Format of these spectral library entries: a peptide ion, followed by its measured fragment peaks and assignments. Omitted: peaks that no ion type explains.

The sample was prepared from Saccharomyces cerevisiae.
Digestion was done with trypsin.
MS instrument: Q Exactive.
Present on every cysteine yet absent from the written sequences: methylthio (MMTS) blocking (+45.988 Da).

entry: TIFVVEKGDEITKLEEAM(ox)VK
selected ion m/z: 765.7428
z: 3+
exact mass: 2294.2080
m/z        intensité  attribution
--------------------------------
187.143    100        a2
215.138    47         b2
219.148    21         internal FV-28
230.148    7          internal TK
246.179    6          y2
247.143    18         internal FV
346.210    5          internal FVV
362.206    28         b3
461.275    12         b4
464.252    7          y4
475.250    4          internal FVVE
593.292    9          y5
658.330    5          b12-17^2
694.363    5          y18^3
722.335    17         y6
739.867    7          y13^2
803.921    7          y14^2
835.420    21         y7
868.437    8          y15^2
885.977    9          y16-64^2
917.977    16         y16^2
935.504    5          y17-64^2
963.516    6          y8
967.521    7          y17^2
1009.042   10         y18-64^2
1041.042   16         y18^2
1064.561   9          y9
1118.579   7          b10
1414.735   6          y13-64
1478.726   7          y13
END
Probability: 99%